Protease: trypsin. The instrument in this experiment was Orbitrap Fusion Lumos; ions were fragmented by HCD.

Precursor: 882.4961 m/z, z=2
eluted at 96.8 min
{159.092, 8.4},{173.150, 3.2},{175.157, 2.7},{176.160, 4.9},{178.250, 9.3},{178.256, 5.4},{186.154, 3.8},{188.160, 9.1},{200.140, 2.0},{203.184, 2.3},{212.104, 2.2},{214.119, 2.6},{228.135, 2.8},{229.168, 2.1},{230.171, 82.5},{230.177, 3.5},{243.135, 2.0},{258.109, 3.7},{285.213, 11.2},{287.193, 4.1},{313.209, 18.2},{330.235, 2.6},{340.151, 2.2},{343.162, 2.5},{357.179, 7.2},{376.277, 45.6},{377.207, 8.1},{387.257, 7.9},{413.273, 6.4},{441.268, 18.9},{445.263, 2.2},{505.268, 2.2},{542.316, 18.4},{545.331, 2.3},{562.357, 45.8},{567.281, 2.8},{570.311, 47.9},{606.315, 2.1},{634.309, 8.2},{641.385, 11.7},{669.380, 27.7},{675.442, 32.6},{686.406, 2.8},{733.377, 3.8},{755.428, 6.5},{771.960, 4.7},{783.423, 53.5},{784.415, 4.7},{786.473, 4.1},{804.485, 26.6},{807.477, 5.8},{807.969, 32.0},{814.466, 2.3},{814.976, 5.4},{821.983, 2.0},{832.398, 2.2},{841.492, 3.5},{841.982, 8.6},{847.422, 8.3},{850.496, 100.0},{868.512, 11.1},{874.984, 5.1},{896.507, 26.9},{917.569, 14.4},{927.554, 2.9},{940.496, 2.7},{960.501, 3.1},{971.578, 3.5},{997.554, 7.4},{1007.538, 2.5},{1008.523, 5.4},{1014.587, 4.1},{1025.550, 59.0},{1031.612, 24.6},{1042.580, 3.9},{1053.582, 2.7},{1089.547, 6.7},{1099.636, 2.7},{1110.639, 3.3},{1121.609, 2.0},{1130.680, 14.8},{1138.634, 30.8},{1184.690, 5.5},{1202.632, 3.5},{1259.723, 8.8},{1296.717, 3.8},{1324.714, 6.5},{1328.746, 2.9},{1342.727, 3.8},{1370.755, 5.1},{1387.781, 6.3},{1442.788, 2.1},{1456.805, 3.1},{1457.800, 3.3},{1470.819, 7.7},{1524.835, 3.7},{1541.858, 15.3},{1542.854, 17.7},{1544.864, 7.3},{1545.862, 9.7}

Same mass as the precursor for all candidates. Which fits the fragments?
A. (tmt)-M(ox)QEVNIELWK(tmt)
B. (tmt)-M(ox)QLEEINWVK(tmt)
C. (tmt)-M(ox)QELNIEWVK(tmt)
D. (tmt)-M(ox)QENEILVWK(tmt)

Answer A: (tmt)-M(ox)QEVNIELWK(tmt).

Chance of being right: 0.99
Marked peaks:
376.28 → y1
562.36 → y2
675.44 → y3
804.49 → y4
917.57 → y5
1031.61 → y6
1130.68 → y7
1259.72 → y8
1387.78 → y9
377.21 → b1
505.27 → b2
634.31 → b3
733.38 → b4
847.42 → b5
960.50 → b6
1089.55 → b7
1202.63 → b8
545.33 → y2-NH3
786.47 → y4-H2O
1014.59 → y6-NH3
1370.76 → y9-NH3
441.27 → b2-CH4SO
570.31 → b3-CH4SO
669.38 → b4-CH4SO
783.42 → b5-CH4SO
896.51 → b6-CH4SO
1025.55 → b7-CH4SO
1138.63 → b8-CH4SO
1324.71 → b9-CH4SO
606.32 → a3
850.50 → prec-CH4SO^2+
343.16 → int(EVN)
357.18 → int(QEV)
159.09 → imm. W
230.17 → tag ion